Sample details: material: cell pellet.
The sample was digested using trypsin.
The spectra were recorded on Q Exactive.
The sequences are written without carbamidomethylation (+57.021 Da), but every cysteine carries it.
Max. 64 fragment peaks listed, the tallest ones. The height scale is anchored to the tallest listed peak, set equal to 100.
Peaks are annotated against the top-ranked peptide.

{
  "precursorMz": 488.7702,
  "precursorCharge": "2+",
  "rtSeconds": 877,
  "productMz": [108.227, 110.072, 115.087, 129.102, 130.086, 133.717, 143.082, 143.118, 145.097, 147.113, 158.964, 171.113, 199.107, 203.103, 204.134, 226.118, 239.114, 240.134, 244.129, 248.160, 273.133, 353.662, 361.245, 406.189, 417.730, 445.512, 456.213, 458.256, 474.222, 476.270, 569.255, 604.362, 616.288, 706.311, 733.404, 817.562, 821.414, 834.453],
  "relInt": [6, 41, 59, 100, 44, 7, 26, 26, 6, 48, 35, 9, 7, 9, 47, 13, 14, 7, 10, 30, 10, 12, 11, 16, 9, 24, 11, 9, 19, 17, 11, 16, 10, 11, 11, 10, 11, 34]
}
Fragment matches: 147.113 y1 +K | 248.160 y2 +T | 361.245 y3 +I | 476.270 y4 +D | 604.362 y5 +K | 733.404 y6 +E | 834.453 y7 +T | 417.730 y7++ | 143.082 b2 +AA | 244.129 b3 +T | 616.288 b6 +EKD | 129.102 y1-H2O | 130.086 y1-NH3 | 458.256 y4-H2O | 226.118 b3-H2O | 115.087 a2
Ranking:
1. AATEKDITK (confident, 99%)
Chemical formula: C41H73N11O16
Monoisotopic mass: 975.5237 Da
Precursor error: +2.2 ppm
Backbone bonds with an ion: 7 of 8
Precursor neutral mass: 975.526 Da
Residues the ladder does not order: none